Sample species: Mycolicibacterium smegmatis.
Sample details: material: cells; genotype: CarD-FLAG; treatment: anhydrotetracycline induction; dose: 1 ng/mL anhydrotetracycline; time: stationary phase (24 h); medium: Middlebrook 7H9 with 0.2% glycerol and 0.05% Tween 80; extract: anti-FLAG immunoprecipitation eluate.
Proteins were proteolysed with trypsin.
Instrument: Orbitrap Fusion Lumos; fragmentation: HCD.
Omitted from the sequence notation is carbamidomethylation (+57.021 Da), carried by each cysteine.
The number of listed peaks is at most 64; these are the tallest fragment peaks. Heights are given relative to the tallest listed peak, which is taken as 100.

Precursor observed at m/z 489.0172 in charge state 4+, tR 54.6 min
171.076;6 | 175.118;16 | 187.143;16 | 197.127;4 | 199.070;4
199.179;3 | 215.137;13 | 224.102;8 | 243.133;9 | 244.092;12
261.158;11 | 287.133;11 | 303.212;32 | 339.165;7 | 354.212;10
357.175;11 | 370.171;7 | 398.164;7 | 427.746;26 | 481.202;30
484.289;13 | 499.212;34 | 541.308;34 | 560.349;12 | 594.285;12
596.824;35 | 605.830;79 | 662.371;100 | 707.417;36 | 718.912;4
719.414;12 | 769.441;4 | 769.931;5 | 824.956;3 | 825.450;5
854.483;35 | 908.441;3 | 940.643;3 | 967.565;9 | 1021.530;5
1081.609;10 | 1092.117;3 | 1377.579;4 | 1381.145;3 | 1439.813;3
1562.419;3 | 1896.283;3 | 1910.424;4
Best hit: ESAQTLLENLFFKEKR, probability 99%
Modified residues: none
Calculated mass: 1952.0367 Da
Precursor error: +1.5 ppm
Explained intensity: 84%
Species: Mycolicibacterium smegmatis
Order taken from the database: E1-Q4, K13-E14
Explained peaks:
ion	m/z
y1	175.12
y2	303.21
y4	560.35
y5	707.42
y5++	354.21
y6	854.48
y6++	427.75
y7	967.57
y7++	484.29
y8	1081.61
y8++	541.31
y9++	605.83
y10++	662.37
y11++	718.91
y12++	769.44
y9-H2O++	596.82
y13-NH3++	824.96
b2-H2O	199.07
b4-H2O	398.16
b5-H2O	499.21
internal TL-CO	187.14
internal TL-H2O	197.13
internal TL	215.14
internal LE	243.13
internal EN	244.09
internal LF	261.16
internal SAQ	287.13
internal LEN-H2O	339.17
internal LEN	357.18
y13-NH3++ M+1	825.45